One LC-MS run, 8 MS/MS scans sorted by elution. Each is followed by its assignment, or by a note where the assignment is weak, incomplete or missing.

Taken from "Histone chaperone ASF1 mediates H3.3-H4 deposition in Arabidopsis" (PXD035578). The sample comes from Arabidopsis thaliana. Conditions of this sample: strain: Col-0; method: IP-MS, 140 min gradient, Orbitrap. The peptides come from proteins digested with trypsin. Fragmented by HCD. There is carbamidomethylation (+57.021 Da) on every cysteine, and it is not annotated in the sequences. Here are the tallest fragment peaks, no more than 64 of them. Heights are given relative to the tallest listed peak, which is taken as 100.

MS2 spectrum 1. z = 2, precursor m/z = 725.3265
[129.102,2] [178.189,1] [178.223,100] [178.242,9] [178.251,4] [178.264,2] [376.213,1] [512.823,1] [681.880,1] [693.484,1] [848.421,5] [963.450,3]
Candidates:
1. VGDENSTANGEASAK | possible, 60%
Identified fragments: y9 = 848.421, a2 = 129.102, y4 = 376.213

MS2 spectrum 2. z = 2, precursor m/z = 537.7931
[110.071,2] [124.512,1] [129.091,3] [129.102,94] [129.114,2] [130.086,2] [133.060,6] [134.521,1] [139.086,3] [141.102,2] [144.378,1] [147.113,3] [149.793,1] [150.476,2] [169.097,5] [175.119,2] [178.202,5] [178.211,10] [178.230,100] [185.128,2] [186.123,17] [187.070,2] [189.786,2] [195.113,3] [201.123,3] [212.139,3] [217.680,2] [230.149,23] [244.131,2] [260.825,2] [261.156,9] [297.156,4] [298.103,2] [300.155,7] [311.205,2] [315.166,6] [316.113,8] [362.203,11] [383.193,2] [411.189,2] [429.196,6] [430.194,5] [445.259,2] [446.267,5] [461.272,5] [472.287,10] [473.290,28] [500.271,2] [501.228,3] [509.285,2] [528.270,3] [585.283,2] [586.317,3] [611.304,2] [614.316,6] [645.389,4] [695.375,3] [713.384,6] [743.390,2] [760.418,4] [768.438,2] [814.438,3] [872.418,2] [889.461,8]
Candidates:
1. KDATVGELNK | possible, 45%
2. GKSWQRGQK | unlikely, 15%
More than one sequence is compatible with the scan.
Identified fragments under the best match: y1-H2O = 129.102, y2 = 261.156, b3 = 315.166, b3-H2O = 297.156, y7 = 760.418, b8 = 814.438, y1 = 147.113, y7-NH3 = 743.390, b2 = 244.131, y1-NH3 = 130.086

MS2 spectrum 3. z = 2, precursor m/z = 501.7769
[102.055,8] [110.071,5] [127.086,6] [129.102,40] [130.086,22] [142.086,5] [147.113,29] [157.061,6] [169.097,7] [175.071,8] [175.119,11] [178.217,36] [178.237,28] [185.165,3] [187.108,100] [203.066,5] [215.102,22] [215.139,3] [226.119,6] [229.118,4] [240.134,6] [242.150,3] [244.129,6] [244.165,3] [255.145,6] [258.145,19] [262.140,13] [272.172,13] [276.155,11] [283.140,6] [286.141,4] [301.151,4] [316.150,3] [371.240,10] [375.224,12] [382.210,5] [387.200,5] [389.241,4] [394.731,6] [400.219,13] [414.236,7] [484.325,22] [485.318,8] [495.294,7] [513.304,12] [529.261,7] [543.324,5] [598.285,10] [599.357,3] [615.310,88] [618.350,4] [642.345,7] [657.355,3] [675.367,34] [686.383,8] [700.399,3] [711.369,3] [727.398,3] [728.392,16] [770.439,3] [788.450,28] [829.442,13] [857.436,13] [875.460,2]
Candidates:
1. DVLGDKVEK | probable, 90%
Modifications: none
Error: -0.1 ppm
Stretches of unproven order: D1-V2, D5-K6
Identified fragments: a2 = 187.108, y1-H2O = 129.102, y6 = 675.367, y1 = 147.113, y7 = 788.450, b2 = 215.102, y1-NH3 = 130.086, y2-H2O = 258.145, internal GDKV = 400.219, y3 = 375.224, y2 = 276.155, imm(E) = 102.055, internal LGDK = 414.236, y7++ = 394.731, y5 = 618.350, internal LGD = 286.141, internal GDK = 301.151, y6-H2O = 657.355, y7-H2O = 770.439, b7 = 727.398

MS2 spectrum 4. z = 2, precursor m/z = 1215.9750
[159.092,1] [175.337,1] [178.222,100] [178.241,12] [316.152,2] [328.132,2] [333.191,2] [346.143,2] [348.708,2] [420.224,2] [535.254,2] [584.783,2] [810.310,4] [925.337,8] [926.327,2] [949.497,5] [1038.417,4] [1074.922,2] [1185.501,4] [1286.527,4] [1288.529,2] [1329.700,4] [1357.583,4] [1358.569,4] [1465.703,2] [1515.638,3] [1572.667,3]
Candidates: unknown

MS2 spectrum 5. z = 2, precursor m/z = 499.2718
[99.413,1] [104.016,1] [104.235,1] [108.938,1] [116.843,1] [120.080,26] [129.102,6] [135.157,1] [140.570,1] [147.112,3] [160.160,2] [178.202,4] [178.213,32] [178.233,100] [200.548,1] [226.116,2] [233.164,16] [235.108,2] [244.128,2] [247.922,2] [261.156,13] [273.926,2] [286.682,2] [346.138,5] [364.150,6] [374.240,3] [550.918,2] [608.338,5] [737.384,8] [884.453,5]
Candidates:
1. LFESFLNK | probable, 95%
Modifications: none
Error: +1.0 ppm
Stretches of unproven order: S4-F5
Identified fragments: imm(F) = 120.080, a2 = 233.164, b2 = 261.156, b6 = 737.384, y1-H2O = 129.102, internal FES = 364.150, internal FES-H2O = 346.138, y5 = 608.338, y7 = 884.453, y3 = 374.240, y1 = 147.112, y2-NH3 = 244.128

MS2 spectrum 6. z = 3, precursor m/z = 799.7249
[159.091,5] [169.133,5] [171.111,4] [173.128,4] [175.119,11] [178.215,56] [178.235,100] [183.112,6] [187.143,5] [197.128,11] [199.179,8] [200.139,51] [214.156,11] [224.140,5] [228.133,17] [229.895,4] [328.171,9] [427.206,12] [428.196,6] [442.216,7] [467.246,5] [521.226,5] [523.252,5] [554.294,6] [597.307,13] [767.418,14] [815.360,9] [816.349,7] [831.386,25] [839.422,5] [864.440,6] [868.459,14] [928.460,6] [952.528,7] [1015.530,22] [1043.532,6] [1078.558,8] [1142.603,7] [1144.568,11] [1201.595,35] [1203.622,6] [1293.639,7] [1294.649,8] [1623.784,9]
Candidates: unknown

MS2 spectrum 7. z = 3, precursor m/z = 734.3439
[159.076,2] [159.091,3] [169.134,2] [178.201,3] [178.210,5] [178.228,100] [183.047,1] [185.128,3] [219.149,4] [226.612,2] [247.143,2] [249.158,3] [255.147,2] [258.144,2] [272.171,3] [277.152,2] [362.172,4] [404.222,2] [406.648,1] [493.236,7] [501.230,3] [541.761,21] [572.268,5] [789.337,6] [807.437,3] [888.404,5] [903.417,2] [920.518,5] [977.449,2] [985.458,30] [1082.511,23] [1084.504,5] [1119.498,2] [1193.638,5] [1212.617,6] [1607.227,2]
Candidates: unknown

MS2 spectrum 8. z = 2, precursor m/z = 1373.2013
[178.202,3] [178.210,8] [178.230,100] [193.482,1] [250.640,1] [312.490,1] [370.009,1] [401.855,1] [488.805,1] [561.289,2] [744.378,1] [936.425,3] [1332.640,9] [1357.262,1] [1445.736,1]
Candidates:
1. SSAVITNAPATSSLIPWISSSNPSTEK | possible, 60%
Identified fragments: y12 = 1332.640, y9 = 936.425, y5 = 561.289, b8 = 744.378, y13 = 1445.736